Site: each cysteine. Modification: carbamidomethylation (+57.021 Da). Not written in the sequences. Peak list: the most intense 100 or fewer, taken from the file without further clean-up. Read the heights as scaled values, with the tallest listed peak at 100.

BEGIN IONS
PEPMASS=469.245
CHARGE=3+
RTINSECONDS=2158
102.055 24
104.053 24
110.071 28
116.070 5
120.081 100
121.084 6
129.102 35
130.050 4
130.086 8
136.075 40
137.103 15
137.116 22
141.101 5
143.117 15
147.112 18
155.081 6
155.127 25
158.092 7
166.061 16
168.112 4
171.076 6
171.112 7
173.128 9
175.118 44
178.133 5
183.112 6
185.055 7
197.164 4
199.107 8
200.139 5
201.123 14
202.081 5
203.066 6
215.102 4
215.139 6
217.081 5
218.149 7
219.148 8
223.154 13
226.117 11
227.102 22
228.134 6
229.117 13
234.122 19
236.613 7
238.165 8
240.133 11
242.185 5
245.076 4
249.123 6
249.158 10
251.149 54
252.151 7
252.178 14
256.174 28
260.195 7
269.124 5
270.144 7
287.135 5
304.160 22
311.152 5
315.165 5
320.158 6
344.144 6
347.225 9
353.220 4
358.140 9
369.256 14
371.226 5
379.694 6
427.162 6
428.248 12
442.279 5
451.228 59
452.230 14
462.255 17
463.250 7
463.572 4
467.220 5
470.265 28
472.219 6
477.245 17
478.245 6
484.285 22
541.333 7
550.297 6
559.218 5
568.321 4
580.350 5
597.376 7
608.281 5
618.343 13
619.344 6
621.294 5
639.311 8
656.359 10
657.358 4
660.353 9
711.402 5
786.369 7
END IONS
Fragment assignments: imm E 102.06; imm M 104.05; imm H 110.07; y1-H2O 137.12; y1 155.13; a2 223.15; y2-H2O 238.17; b2 251.15; b2 iso1 252.15; y2 256.17; int SNL 315.17; int PEM 358.14; y3 369.26; prec-NH3 3+ 463.57; b4 477.25; b4 iso1 478.25; y4 484.29; int PEMSN 559.22; y5-NH3 580.35; y5 597.38; b5 608.28; y6 711.40
Candidate peptides:
1) LHPEMSNLDLTK(+8) - 99%
Modified residues: a heavy SILAC label on K12 | Molecular formula: C54[13C]6H100N14[15N]2O20S | Calculated mass: 1404.7162 Da | Bonds covered: 9 of 11

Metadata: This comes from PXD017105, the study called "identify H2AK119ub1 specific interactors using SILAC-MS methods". The sample was prepared from Homo sapiens. Sample conditions: strain: HEK293T; material: nuclear extract pull-down; extract: mononucleosome pull-down, in-gel digest; bait: H2AK119ub1 mononucleosome and unmodified H2A mononucleosome mixed. Digestion: trypsin. Mass spectrometer: Q Exactive. Fragmentation method: HCD.